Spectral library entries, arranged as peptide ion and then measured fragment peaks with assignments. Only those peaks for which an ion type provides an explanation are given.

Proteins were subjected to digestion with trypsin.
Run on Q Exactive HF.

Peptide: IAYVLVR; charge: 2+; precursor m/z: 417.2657
72.081 89 immonium V
86.097 999 immonium L/I
136.076 186 immonium Y
157.134 263 a2+
158.092 26 y1-NH3+
175.119 178 y1+
185.128 184 b2+
213.159 15 int(VL)
235.144 80 int(YV-CO)
257.160 28 y2-NH3+
263.139 32 int(YV)
274.187 29 y2+
334.174 17 int(AYV)
348.191 20 b3+
370.244 25 y3-NH3+
387.272 213 y3+
486.339 120 y4+
649.409 192 y5+
720.439 82 y6+
Est. probability: 0.98

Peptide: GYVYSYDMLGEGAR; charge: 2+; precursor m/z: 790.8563
136.076 556 immonium Y
175.119 183 y1+
193.097 592 a2+
221.092 741 b2+
223.108 67 int(YS-CO)
235.144 163 int(YV-CO)
251.103 64 int(YS)
263.139 92 int(YV)
303.177 184 y3+
320.161 341 b3+
366.130 45 int(SYD)
489.241 384 y5+
602.327 224 y6+
733.365 475 y7+
848.392 489 y8+
1011.456 506 y9+
1098.487 999 y10+
1261.551 769 y11+
1360.617 112 y12+
Est. probability: 0.99

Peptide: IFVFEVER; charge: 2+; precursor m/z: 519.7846
72.081 207 immonium V
86.097 999 immonium L/I
120.081 549 immonium F
175.119 180 y1+
219.150 144 int(FV-CO)
233.165 936 a2+
247.144 85 int(FV)
261.160 628 b2+
277.117 42 int(FE)
287.134 31 y2-NH3+
304.161 36 y2+
360.228 53 b3+
376.187 66 int(VFE)
386.201 37 y3-NH3+
403.230 152 y3+
514.266 20 y4-H2O+
532.273 211 y4+
679.340 778 y5+
778.409 794 y6+
925.475 195 y7+
Est. probability: 0.99

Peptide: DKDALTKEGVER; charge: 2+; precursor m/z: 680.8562
175.119 364 y1+
226.119 189 b2-H2O+
244.130 227 b2+
359.156 298 b3+
460.253 256 y4+
543.278 182 b5+
559.296 186 y10++
559.795 247 y10++ 13C
589.297 311 y5+
623.346 481 y11++
671.856 431 p-H2O++
717.387 346 y6+
818.439 999 y7+
931.525 520 y8+
1002.559 406 y9+
1117.583 396 y10+
Est. probability: 0.99